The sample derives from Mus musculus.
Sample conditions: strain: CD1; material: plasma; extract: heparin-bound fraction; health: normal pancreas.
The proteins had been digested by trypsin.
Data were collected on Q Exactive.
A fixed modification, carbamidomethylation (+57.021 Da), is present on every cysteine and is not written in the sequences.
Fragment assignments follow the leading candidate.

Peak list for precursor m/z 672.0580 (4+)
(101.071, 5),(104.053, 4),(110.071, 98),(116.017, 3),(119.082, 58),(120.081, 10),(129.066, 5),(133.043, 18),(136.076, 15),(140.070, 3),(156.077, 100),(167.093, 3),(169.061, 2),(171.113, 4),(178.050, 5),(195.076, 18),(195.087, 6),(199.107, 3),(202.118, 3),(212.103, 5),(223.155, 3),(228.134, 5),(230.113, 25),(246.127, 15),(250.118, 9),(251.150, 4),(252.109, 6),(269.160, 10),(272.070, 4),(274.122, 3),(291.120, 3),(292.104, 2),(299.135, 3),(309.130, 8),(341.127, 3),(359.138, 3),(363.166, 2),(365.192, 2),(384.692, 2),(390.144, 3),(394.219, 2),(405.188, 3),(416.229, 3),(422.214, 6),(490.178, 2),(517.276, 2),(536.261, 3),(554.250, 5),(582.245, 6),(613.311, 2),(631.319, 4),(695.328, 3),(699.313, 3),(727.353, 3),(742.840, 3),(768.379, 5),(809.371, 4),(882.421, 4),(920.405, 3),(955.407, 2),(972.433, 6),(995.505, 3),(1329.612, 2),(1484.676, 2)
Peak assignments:
101.071,Imm-Q
104.053,Imm-M
110.071,Imm-H
120.081,Imm-F
133.043,Imm-C(cam)
136.076,Imm-Y
156.077,y1
167.093,internal GH-CO
171.113,internal PT-CO
195.087,internal GH
199.107,internal PT
202.118,a2
212.103,b2-H2O
228.134,internal IN
230.113,b2
246.127,internal CI-CO
251.150,y2-H2O
252.109,internal NH
269.160,y2
274.122,internal CI
309.130,internal NGH
341.127,internal PTC-H2O
359.138,internal PTC
363.166,internal NTF
365.192,internal HIN
384.692,y6(2+)
390.144,b3
416.229,y3
422.214,internal INGH
490.178,internal PTCM
517.276,y4
613.311,y5-H2O
631.319,y5
742.840,y12(2+)
768.379,y6
882.421,y7
995.505,y8
1484.676,y12
Matches:
* TQCINGHINYPTCMLNHNTFIH: 99%
Formula: C115H173N35O34S3 | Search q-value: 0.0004 | Protein match: Complement factor H-related 1 (Cfhr1, Q61406) | Organism: Mus musculus | Measured neutral mass: 2684.203 Da